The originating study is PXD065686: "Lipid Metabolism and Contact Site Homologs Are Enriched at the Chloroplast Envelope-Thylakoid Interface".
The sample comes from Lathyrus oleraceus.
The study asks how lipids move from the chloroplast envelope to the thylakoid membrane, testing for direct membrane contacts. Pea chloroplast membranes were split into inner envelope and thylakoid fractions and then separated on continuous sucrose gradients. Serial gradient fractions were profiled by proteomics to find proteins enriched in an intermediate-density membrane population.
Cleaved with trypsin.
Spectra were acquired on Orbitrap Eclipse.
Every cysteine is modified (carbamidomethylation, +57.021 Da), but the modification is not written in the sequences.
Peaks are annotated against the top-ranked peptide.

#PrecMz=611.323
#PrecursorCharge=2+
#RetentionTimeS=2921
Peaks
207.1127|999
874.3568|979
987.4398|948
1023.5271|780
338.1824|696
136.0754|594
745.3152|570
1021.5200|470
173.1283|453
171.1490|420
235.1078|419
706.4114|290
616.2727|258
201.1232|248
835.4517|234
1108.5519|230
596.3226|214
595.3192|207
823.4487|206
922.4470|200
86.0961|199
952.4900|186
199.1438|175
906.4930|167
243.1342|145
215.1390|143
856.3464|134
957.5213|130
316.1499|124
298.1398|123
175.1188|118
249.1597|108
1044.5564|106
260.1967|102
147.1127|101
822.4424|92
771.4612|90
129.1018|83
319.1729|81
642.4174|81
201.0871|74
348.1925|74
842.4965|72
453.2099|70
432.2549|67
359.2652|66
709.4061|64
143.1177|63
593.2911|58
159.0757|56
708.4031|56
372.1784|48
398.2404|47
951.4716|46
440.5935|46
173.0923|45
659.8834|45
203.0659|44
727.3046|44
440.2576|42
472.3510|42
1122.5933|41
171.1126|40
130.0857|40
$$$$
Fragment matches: 147.1127 [y(1) +K], 260.1967 [y(2) +L], 359.2652 [y(3) +V], 472.3510 [y(4) +I], 706.4114 [y(6) +SM[Oxidation]], 835.4517 [y(7) +E], 906.4930 [y(8) +A], 1021.5200 [y(9) +D], 1108.5519 [y(10) +S], 201.1232 [b(2) +LS], 316.1499 [b(3) +D], 129.1018 [y(1)-H2O], 130.0857 [y(1)-NH3], 642.4174 [y(6)-CH4SO], 771.4612 [y(7)-CH4SO], 842.4965 [y(8)-CH4SO], 957.5213 [y(9)-CH4SO], 1044.5564 [y(10)-CH4SO], 298.1398 [b(3)-H2O], 173.1283 [a(2)], 86.0961 [Imm-L/I]
Best candidate: LSDAESM[Oxidation]IVLK
Probability: 99%
Runners-up: none in contention
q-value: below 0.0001
Protein match: NADH dehydrogenase [ubiquinone] iron-sulfur protein 1, mitochondrial (KIW84_053522, A0A9D4WSZ6)
Position in protein: 389-399
Protein's organism: Pisum sativum
Measured neutral mass: 1220.631 Da
Order not shown by the fragments: S6-M7
Apparently also in the isolation window: AYLEEYDYR (2+, m/z 611.27): 175.1188 [y(1)], 235.1078 [b(2)], 338.1824 [y(2)], 348.1925 [b(3)], 453.2099 [y(3)], 616.2727 [y(4)], 745.3152 [y(5)], 874.3568 [y(6)], 987.4398 [y(7)]